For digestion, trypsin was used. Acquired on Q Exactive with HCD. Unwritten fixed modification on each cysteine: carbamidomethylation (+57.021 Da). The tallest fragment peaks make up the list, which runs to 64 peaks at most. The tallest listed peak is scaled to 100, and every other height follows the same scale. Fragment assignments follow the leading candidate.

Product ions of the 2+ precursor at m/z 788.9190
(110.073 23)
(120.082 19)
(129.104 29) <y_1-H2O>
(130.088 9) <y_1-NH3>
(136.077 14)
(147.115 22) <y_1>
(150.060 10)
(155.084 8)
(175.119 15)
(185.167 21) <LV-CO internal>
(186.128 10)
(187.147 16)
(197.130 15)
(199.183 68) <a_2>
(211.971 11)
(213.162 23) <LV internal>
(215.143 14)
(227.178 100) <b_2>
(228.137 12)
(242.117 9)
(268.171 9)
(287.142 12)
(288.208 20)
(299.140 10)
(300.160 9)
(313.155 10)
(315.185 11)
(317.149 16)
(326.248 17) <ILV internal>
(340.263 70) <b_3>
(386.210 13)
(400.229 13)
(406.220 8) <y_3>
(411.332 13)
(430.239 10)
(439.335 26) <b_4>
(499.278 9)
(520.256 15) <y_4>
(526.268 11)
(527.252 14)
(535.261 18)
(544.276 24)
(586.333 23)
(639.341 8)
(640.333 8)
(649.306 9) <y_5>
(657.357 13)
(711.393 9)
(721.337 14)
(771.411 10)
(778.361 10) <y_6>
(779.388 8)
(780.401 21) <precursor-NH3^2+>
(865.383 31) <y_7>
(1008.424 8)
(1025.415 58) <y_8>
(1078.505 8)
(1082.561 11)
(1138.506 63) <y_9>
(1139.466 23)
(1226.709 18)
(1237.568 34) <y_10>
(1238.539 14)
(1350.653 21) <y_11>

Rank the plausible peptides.
LILVLCSEENMQK (99%)

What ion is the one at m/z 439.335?
That peak, m/z 439.335, is b_4: the first 4 residues (LILV), charge 1+.

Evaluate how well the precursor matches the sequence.
The m/z should be 788.9073 in theory, so the error is +14.8 ppm.

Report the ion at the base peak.
At m/z 227.178: b_2, corresponding to the first 2 residues (LI), charge 1+.